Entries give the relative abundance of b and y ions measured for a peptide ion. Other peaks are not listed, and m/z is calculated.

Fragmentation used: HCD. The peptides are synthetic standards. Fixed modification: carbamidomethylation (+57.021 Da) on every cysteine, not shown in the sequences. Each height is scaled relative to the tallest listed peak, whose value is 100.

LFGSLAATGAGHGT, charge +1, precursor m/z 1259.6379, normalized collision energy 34
- 261.160 26 (b2)
- 314.146 100 (y3)
- 318.181 17 (b3)
- 371.167 53 (y4)
- 442.204 20 (y5)
- 499.226 71 (y6)
- 600.274 75 (y7)
- 671.311 64 (y8)
- 742.348 28 (y9)
- 999.485 28 (y12)
- 1083.558 31 (b12)
- 1140.580 17 (b13)

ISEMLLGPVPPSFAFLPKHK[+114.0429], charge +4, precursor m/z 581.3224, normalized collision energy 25
- 201.123 2 (b2)
- 261.156 1 (y1)
- 330.166 1 (b3)
- 461.206 5 (b4)
- 461.591 21 (y11+++)
- 526.965 6 (y13+++)
- 545.972 2 (y14+++)
- 574.291 9 (b5)
- 623.362 5 (y4)
- 643.356 9 (y10++)
- 687.375 3 (b6)
- 691.883 100 (y11++)
- 741.417 5 (y12++)
- 744.396 12 (b7)
- 789.943 9 (y13++)
- 818.454 9 (y14++)
- 874.996 2 (y15++)
- 940.517 2 (b9)

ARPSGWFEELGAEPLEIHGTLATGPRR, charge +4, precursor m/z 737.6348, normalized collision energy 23
- 175.119 1 (y1)
- 228.146 5 (b2)
- 328.169 1 (b6++)
- 401.703 4 (b7++)
- 464.770 1 (y9++)
- 466.225 12 (b8++)
- 506.623 22 (y14+++)
- 530.746 35 (b9++)
- 533.299 2 (y10++)
- 549.637 3 (y15+++)
- 587.288 22 (b10++)
- 589.841 2 (y11++)
- 592.323 7 (y17+++)
- 615.799 20 (b11++)
- 630.018 8 (y18+++)
- 651.317 12 (b12++)
- 654.363 3 (y12++)
- 655.331 9 (b6)
- 710.905 3 (y13++)
- 715.839 15 (b13++)
- 716.047 1 (y20+++)
- 759.431 93 (y14++)
- 802.399 10 (b7)
- 823.952 24 (y15++)
- 859.471 23 (y16++)
- 887.982 100 (y17++)
- 907.465 2 (y25+++)
- 931.442 10 (b8)
- 944.524 18 (y18++)
- 1009.045 7 (y19++)
- 1060.485 22 (b9)
- 1073.566 3 (y20++)
- 1173.569 5 (b10)
- 1230.590 3 (b11)
- 1301.627 2 (b12)
- 1430.670 3 (b13)

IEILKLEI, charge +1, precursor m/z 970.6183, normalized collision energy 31
- 243.134 79 (b2)
- 356.218 100 (b3)
- 469.302 28 (b4)
- 502.324 30 (y4)
- 597.397 17 (b5)
- 615.408 13 (y5)
- 710.481 54 (b6)
- 839.524 28 (b7)

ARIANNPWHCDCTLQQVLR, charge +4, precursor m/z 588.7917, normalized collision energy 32
- 175.119 23 (y1)
- 288.203 17 (y2)
- 387.271 23 (y3)
- 515.330 53 (y4)
- 526.310 12 (b5)
- 530.775 10 (b9++)
- 610.791 4 (b10++)
- 640.353 27 (b6)
- 643.389 100 (y5)
- 668.304 43 (b11++)
- 737.405 5 (b7)
- 748.320 28 (b12++)
- 756.473 12 (y6)
- 798.843 31 (b13++)
- 855.385 7 (b14++)
- 919.415 7 (b15++)
- 923.485 16 (b8)
- 1060.544 8 (b9)

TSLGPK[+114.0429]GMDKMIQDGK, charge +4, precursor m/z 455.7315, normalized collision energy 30
- 147.113 41 (y1)
- 189.087 56 (b2)
- 204.134 97 (y2)
- 302.171 6 (b3)
- 319.161 32 (y3)
- 346.176 5 (y6++)
- 359.193 14 (b4)
- 410.223 20 (y7++)
- 447.220 32 (y4)
- 467.737 17 (y8++)
- 487.911 74 (y12+++)
- 501.255 5 (b13+++)
- 506.918 57 (y13+++)
- 533.257 19 (y9++)
- 544.613 38 (y14+++)
- 560.304 69 (y5)
- 561.768 100 (y10++)
- 630.807 8 (b11++)
- 682.837 18 (y11++)
- 691.344 50 (y6)
- 698.383 5 (b6)
- 731.363 74 (y12++)
- 751.379 41 (b13++)
- 759.874 96 (y13++)
- 819.439 13 (y7)
- 934.466 16 (y8)
- 1122.528 11 (y10)

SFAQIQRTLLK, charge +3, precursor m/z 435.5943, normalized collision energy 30
- 147.113 24 (y1)
- 235.108 16 (b2)
- 260.197 12 (y2)
- 373.281 2 (y3)
- 379.748 3 (y6++)
- 436.290 15 (y7++)
- 500.319 16 (y8++)
- 535.838 100 (y9++)
- 609.372 10 (y10++)
- 630.430 2 (y5)
- 758.488 11 (y6)
- 871.572 17 (y7)

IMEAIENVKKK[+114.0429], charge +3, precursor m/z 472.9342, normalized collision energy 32
- 245.132 23 (b2)
- 261.156 26 (y1)
- 365.732 7 (y5++)
- 374.174 3 (b3)
- 389.251 51 (y2)
- 430.253 27 (y6++)
- 445.212 7 (b4)
- 486.795 51 (y7++)
- 517.346 43 (y3)
- 522.314 65 (y8++)
- 578.823 9 (b10++)
- 586.835 100 (y9++)
- 616.414 23 (y4)
- 652.356 82 (y10++)
- 730.457 54 (y5)
- 859.500 74 (y6)
- 972.584 24 (y7)
- 1043.621 17 (y8)
- 1172.663 3 (y9)